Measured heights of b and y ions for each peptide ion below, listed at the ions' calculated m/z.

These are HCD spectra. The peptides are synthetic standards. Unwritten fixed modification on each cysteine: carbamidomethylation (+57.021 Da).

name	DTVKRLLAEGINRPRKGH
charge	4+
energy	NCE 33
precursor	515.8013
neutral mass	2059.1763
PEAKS
156.077 : 100 y1
217.082 : 25 b2
300.677 : 6 b5^2
341.193 : 3 y3
345.537 : 1 y9^3
357.219 : 4 b6^2
412.230 : 3 y11^3
413.761 : 3 b7^2
432.749 : 2 y7^2
449.279 : 7 b8^2
489.619 : 2 b13^3
513.801 : 7 b9^2
517.802 : 25 y9^2
539.653 : 15 y14^3
582.352 : 79 y15^3
600.346 : 3 b5
615.375 : 99 y16^3
617.842 : 42 y11^2
635.710 : 3 b17^3
649.057 : 9 y17^3
674.384 : 7 y12^2
730.926 : 4 y13^2

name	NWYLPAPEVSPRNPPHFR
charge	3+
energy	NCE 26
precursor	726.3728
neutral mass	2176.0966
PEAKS
175.119 : 1 y1
301.130 : 18 b2
464.193 : 27 b3
554.294 : 1 y9^2
577.277 : 5 b4
603.828 : 1 y10^2
716.876 : 7 y12^2
752.394 : 2 y13^2
800.921 : 100 y14^2
857.463 : 24 y15^2
938.995 : 39 y16^2

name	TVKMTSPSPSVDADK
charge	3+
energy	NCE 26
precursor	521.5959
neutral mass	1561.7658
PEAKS
147.113 : 17 y1
201.123 : 19 b2
333.177 : 5 y3
366.182 : 100 y7^2
373.199 : 17 b7^2
416.715 : 12 b8^2
458.225 : 38 y9^2
547.272 : 12 y5
634.304 : 21 y6
648.339 : 33 b6
681.832 : 18 y13^2
708.837 : 8 b14^2
731.357 : 98 y7
731.366 : 98 y14^2
818.389 : 14 y8
832.423 : 19 b8

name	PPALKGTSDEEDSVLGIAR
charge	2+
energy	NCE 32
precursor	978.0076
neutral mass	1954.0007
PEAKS
175.119 : 29 y1
195.113 : 10 b2
246.156 : 9 y2
266.150 : 55 b3
379.234 : 63 b4
416.262 : 9 y4
507.329 : 100 b5
529.346 : 7 y5
715.446 : 85 y7
788.894 : 26 y15^2
830.473 : 10 y8
845.436 : 6 y16^2
867.457 : 29 b9
880.955 : 10 y17^2
929.481 : 81 y18^2
996.500 : 7 b10
1088.558 : 35 y10
1203.585 : 9 y11
1240.569 : 24 b12
1290.617 : 22 y12
1391.665 : 19 y13
1448.686 : 84 y14
1576.781 : 11 y15

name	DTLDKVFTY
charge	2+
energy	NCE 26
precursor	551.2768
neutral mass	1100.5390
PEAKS
182.081 : 100 y1
217.082 : 66 b2
283.129 : 72 y2
330.166 : 4 b3
410.216 : 1 b7^2
430.197 : 8 y3
443.239 : 19 y7^2
445.193 : 10 b4
460.740 : 8 b8^2
493.763 : 3 y8^2
529.266 : 2 y4
573.288 : 10 b5
657.361 : 16 y5
672.356 : 27 b6
772.388 : 81 y6
819.425 : 56 b7
885.472 : 93 y7
920.472 : 50 b8

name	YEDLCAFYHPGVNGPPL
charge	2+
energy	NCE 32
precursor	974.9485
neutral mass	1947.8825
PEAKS
229.155 : 47 y2
293.113 : 39 b2
326.207 : 87 y3
383.229 : 9 y4
408.140 : 100 b3
497.272 : 2 y5
521.224 : 8 b4
596.340 : 1 y6
653.362 : 1 y7
681.255 : 2 b5
750.414 : 73 y8
752.292 : 5 b6
887.473 : 12 y9
899.360 : 4 b7
1050.537 : 11 y10
1062.424 : 3 b8
1197.605 : 15 y11
1199.483 : 16 b9
1268.642 : 18 y12
1296.535 : 1 b10
1353.557 : 3 b11
1428.673 : 18 y13
1452.625 : 3 b12
1541.757 : 3 y14
1566.668 : 5 b13
1623.690 : 9 b14
1656.784 : 4 y15

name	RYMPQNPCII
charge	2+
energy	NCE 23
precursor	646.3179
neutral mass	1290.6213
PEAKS
245.186 : 23 y2
395.687 : 12 b6^2
444.213 : 33 b7^2
451.212 : 46 b3
502.269 : 46 y4
524.229 : 32 b8^2
580.771 : 39 b9^2
676.324 : 19 b5
790.366 : 100 b6
841.424 : 27 y7
1047.450 : 46 b8
1160.534 : 17 b9

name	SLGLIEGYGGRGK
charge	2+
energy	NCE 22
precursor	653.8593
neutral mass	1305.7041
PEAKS
147.113 : 2 y1
201.123 : 14 b2
204.134 : 7 y2
258.145 : 42 b3
360.235 : 1 y3
371.229 : 58 b4
412.206 : 2 y8^2
417.257 : 6 y4
468.749 : 17 y9^2
474.278 : 27 y5
484.313 : 25 b5
525.291 : 15 y10^2
552.296 : 2 b11^2
553.801 : 100 y11^2
580.807 : 1 b12^2
610.343 : 9 y12^2
613.356 : 15 b6
637.342 : 15 y6
694.363 : 73 y7
823.406 : 78 y8
833.440 : 3 b8
890.462 : 1 b9
936.490 : 48 y9
1049.574 : 2 y10
1103.584 : 3 b11
1106.595 : 14 y11
1160.606 : 2 b12

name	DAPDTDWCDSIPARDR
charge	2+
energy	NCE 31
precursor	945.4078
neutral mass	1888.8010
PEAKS
175.119 : 21 y1
284.124 : 1 b3
290.146 : 4 y2
500.199 : 2 b5
545.259 : 3 y9^2
614.337 : 9 y5
615.226 : 4 b6
638.299 : 88 y10^2
695.812 : 3 y11^2
727.421 : 1 y6
746.336 : 56 y12^2
801.305 : 2 b7
803.849 : 7 y13^2
814.453 : 21 y7
852.376 : 25 y14^2
887.894 : 100 y15^2
961.336 : 4 b8
1089.511 : 2 y9
1275.590 : 2 y10
1600.670 : 5 b14
1715.697 : 6 b15

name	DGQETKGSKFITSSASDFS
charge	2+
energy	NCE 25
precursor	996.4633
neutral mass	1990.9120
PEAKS
253.118 : 4 y2
301.114 : 8 b3
430.157 : 8 b4
455.177 : 2 y4
526.214 : 4 y5
531.205 : 9 b5
613.246 : 4 y6
659.299 : 5 b6
700.278 : 6 y7
716.321 : 3 b7
733.860 : 3 b14^2
769.378 : 9 b15^2
781.888 : 3 y15^2
801.326 : 11 y8
803.353 : 5 b8
812.894 : 15 b16^2
846.410 : 3 y16^2
870.408 : 100 b17^2
910.439 : 3 y17^2
914.410 : 4 y9
931.448 : 8 b9
938.950 : 28 y18^2
943.942 : 45 b18^2
1078.516 : 7 b10
1189.573 : 2 y11
1191.600 : 18 b11
1292.648 : 7 b12
1333.627 : 5 y13

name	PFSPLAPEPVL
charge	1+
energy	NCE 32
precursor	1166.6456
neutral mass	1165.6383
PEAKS
231.170 : 6 y2
245.128 : 16 b2
328.223 : 100 y3
332.160 : 58 b3
429.213 : 9 b4
457.266 : 5 y4
542.297 : 21 b5
554.318 : 41 y5
613.334 : 43 b6
625.356 : 14 y6
710.387 : 5 b7
835.492 : 11 y8
839.430 : 9 b8
922.524 : 2 y9
936.483 : 1 b9
1035.551 : 2 b10

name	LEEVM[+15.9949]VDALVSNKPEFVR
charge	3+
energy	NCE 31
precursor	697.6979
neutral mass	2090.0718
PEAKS
175.119 : 29 y1
243.134 : 100 b2
372.177 : 35 b3
421.256 : 9 y3
445.248 : 6 y7^2
471.245 : 8 b4
488.764 : 12 y8^2
538.298 : 11 y9^2
594.840 : 9 y10^2
630.359 : 21 y11^2
647.351 : 61 y5
687.872 : 50 y12^2
737.407 : 36 y13^2
810.924 : 43 y14^2
860.459 : 47 y15^2
889.489 : 14 y7
924.980 : 43 y16^2
976.521 : 49 y8
989.501 : 21 y17^2
1075.589 : 28 y9
1188.674 : 8 y10
1374.738 : 12 y12

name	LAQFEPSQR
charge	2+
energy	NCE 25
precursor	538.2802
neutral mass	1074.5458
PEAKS
175.119 : 3 y1
185.128 : 25 b2
244.135 : 10 y4^2
303.178 : 1 y2
308.656 : 1 y5^2
313.187 : 36 b3
382.190 : 1 y6^2
390.210 : 5 y3
446.220 : 48 y7^2
460.255 : 8 b4
481.738 : 13 y8^2
487.262 : 100 y4
589.298 : 11 b5
616.305 : 35 y5
686.351 : 1 b6
763.373 : 67 y6
773.383 : 1 b7
891.432 : 18 y7
901.441 : 1 b8
962.469 : 7 y8

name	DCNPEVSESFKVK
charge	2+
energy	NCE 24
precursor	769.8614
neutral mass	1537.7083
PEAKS
147.113 : 9 y1
276.065 : 48 b2
374.276 : 10 y3
390.108 : 22 b3
575.311 : 29 y10^2
616.203 : 10 b5
632.333 : 40 y11^2
712.348 : 24 y12^2
824.451 : 27 y7
923.520 : 15 y8
1149.615 : 100 y10
1263.658 : 25 y11